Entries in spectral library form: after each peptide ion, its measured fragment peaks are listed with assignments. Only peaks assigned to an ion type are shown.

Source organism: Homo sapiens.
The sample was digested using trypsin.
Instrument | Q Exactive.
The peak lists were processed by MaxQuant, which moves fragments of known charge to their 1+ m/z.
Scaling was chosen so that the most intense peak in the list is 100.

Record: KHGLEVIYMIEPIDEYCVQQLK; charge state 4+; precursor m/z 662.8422
'101.071': 9 = imm Q,
'102.055': 20 = imm E,
'104.053': 13 = imm M,
'110.072': 19 = imm H,
'129.103': 17 = y1-H2O,
'130.086': 9 = y1-NH3,
'136.076': 100 = imm Y,
'147.113': 11 = y1,
'183.149': 30 = internal-PI-CO,
'211.143': 8 = internal-PI,
'215.139': 4 = internal-LE-CO,
'217.081': 4 = internal-DE-CO,
'217.137': 13 = internal-MI-CO,
'228.133': 4 = internal-VQ,
'243.134': 4 = internal-LE,
'245.076': 15 = internal-DE,
'245.132': 4 = internal-MI,
'257.124': 9 = internal-QQ,
'260.197': 4 = y2,
'266.160': 4 = b2,
'267.116': 8 = internal-YM-CO,
'295.111': 8 = internal-YM,
'326.171': 32 = internal-PID,
'340.187': 3 = internal-IEP,
'356.192': 3 = internal-VQQ,
'370.245': 4 = y3-H2O,
'371.231': 4 = y3-NH3,
'388.256': 9 = y3,
'408.141': 3 = internal-DEY,
'455.212': 11 = internal-EPID,
'459.204': 3 = internal-CVQQ,
'470.762': 3 = b8^2,
'498.302': 8 = y4-H2O,
'499.290': 15 = y4-NH3,
'516.318': 17 = y4,
'565.311': 4 = b5,
'615.381': 12 = y5,
'668.330': 3 = y11^2,
'718.391': 46 = y6,
'759.447': 3 = b7-H2O,
'777.461': 28 = b7,
'881.450': 21 = y7,
'940.522': 26 = b8,
'1071.566': 20 = b9,
'1125.519': 30 = y9,
'1184.652': 5 = b10,
'1313.686': 9 = b11
Match confidence: 99%

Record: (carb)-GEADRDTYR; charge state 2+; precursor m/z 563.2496
'101.035': 7 = b1,
'102.055': 8 = imm E,
'112.087': 5 = imm R-NH3,
'136.075': 13 = imm Y,
'158.092': 7 = y1-NH3,
'175.118': 26 = y1,
'202.080': 2 = a2,
'230.076': 7 = b2,
'321.154': 4 = y2-NH3,
'338.181': 4 = y2,
'439.227': 23 = y3,
'554.253': 8 = y4,
'670.239': 8 = b6-NH3,
'687.268': 7 = b6,
'693.333': 4 = y5-NH3,
'710.356': 32 = y5,
'771.286': 4 = b7-NH3,
'788.315': 4 = b7,
'808.356': 14 = y6-NH3,
'879.388': 16 = y7-NH3,
'896.417': 19 = y7,
'934.346': 3 = b8-NH3,
'1125.485': 100 = p
Match confidence: 90%

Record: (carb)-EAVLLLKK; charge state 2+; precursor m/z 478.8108
'102.055': 49 = imm E,
'129.102': 72 = y1-H2O,
'130.086': 15 = y1-NH3,
'143.117': 10 = internal-AV-CO,
'145.060': 47 = a1,
'147.112': 31 = y1,
'171.112': 8 = internal-AV,
'173.055': 100 = b1,
'185.164': 6 = internal-VL-CO,
'199.180': 11 = internal-LL-CO,
'213.159': 7 = internal-VL,
'216.097': 7 = a2,
'227.175': 17 = internal-LL,
'242.185': 24 = internal-LK,
'244.092': 62 = b2,
'257.197': 8 = y2-H2O,
'275.207': 36 = y2,
'284.196': 17 = internal-AVL,
'315.165': 7 = a3,
'326.243': 11 = internal-VLL,
'340.259': 6 = internal-LLL,
'343.160': 23 = b3,
'388.291': 29 = y3,
'397.280': 15 = internal-AVLL,
'456.244': 11 = b4,
'501.374': 40 = y4,
'614.458': 77 = y5,
'713.526': 39 = y6,
'784.563': 51 = y7
Match confidence: 90%